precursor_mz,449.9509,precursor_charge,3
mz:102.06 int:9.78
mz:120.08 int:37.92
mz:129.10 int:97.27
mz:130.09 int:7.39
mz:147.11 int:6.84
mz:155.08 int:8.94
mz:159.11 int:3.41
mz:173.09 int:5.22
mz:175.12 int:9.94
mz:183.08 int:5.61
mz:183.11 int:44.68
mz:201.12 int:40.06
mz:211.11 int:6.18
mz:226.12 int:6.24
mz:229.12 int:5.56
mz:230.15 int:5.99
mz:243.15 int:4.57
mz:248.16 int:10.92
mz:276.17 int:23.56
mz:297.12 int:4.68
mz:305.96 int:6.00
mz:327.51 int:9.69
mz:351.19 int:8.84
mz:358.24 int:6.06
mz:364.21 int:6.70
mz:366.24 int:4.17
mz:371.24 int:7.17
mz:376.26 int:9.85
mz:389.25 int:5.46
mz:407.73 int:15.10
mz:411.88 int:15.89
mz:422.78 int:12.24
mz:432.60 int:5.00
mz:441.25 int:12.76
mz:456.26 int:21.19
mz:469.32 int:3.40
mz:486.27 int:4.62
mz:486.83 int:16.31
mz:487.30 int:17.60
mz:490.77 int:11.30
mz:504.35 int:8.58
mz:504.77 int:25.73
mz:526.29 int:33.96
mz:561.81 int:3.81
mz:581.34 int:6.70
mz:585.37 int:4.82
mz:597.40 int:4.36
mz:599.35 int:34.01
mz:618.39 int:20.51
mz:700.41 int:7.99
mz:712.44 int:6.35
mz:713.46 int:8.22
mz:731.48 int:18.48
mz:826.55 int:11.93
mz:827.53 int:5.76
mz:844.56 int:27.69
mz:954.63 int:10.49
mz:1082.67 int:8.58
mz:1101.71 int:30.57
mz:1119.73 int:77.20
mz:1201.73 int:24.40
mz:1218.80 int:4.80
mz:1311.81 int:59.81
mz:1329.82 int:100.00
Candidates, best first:
1) EVFKILNKKTK, probability 99%
Formula: C63H110N16O16
Error: +1.7 ppm
Matched intensity: 55%
Backbone bonds with an ion: 10 of 10
Neutral mass: 1346.831 Da
Order taken from the database: none
Peak assignments:
- 147.11: y_1
- 248.16: y_2
- 376.26: y_3
- 504.35: y_4
- 618.39: y_5
- 731.48: y_6
- 366.24: y_6^2
- 844.56: y_7
- 422.78: y_7^2
- 486.83: y_8^2
- 1119.73: y_9
- 1218.80: y_10
- 229.12: b_2
- 1201.73: b_10
- 129.10: y_1-H2O
- 130.09: y_1-NH3
- 230.15: y_2-H2O
- 358.24: y_3-H2O
- 826.55: y_7-H2O
- 827.53: y_7-NH3
- 1101.71: y_9-H2O
- 211.11: b_2-H2O
- 486.27: b_4-H2O
- 599.35: b_5-H2O
- 712.44: b_6-H2O
- 1082.67: b_9-H2O
- 102.06: a_1
- 201.12: a_2
- 243.15: int. NK
- 276.17: int. FK
- 371.24: int. NKK
- 389.25: int. FKI
- 469.32: int. KILN
- 120.08: immonium F

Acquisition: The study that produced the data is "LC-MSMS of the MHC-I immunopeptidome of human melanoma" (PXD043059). The sample analysed here came from Homo sapiens. Digestion protocol: none (no protease). Data were collected on orbitrap.